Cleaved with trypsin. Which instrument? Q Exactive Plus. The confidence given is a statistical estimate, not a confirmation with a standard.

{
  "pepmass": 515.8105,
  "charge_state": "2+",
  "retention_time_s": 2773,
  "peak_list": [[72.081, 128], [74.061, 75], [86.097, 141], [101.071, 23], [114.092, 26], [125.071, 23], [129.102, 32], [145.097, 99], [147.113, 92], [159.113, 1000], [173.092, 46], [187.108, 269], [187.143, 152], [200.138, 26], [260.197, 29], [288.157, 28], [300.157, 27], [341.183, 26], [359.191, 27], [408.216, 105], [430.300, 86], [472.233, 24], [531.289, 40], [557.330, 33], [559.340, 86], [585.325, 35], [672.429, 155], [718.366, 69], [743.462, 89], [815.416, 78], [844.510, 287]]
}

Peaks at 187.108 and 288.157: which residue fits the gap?
It works out to 101.049, which fits threonine (T) (residue mass 101.048).

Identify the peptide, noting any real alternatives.
SVTALEGLIK
Certainty: almost certain

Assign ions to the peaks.
72.081 immonium V; 74.061 immonium T; 86.097 immonium L/I; 129.102 y1-H2O; 145.097 int TA-CO; 147.113 y1; 159.113 a2; 173.092 int TA; 187.108 b2; 260.197 y2; 288.157 b3; 300.157 int LEG; 341.183 b4-H2O; 359.191 b4; 430.300 y4; 559.340 y5; 672.429 y6; 743.462 y7; 844.510 y8

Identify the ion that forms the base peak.
It is a2 at m/z 159.113: the first 2 residues (SV), charge 1+, minus CO.

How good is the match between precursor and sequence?
Calculation gives m/z 515.8108, hence an error of -0.5 ppm.

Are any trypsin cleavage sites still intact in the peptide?
No site was missed.

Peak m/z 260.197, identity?
Ion y2 is the peak at m/z 260.197: the last 2 residues (IK), charge 1+.